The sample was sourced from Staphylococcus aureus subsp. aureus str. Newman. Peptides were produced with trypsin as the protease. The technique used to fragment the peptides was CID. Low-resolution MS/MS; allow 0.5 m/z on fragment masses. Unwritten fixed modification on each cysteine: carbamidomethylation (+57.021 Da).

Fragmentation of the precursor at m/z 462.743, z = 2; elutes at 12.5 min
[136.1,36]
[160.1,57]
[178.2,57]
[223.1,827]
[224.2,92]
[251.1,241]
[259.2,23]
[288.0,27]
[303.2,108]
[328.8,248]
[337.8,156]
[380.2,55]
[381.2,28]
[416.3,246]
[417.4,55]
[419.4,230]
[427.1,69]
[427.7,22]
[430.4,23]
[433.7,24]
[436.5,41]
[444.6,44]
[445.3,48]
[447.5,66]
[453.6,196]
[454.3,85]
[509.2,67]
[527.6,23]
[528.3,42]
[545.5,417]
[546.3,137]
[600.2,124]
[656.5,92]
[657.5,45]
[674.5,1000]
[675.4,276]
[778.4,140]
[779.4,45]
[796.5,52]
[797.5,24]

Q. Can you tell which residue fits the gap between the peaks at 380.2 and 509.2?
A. The gap is 129.0, which matches glutamate (E), residue mass 129.0.

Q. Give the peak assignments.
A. 303.2 -> y(2); 416.3 -> y(3); 545.5 -> y(4); 674.5 -> y(5); 337.8 -> y(5)²⁺; 419.4 -> y(6)²⁺; 251.1 -> b(2); 380.2 -> b(3); 509.2 -> b(4); 778.4 -> b(6); 528.3 -> y(4)-NH3; 656.5 -> y(5)-H2O; 328.8 -> y(5)-H2O²⁺; 223.1 -> a(2); 453.6 -> precursor-H2O²⁺; 136.1 -> imm Y; 417.4 -> y(3)+i; 546.3 -> y(4)+i; 675.4 -> y(5)+i; 779.4 -> b(6)+i

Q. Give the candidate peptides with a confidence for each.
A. {"SYEEIRK": "99%"}

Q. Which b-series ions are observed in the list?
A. b2, b3, b4 and b6.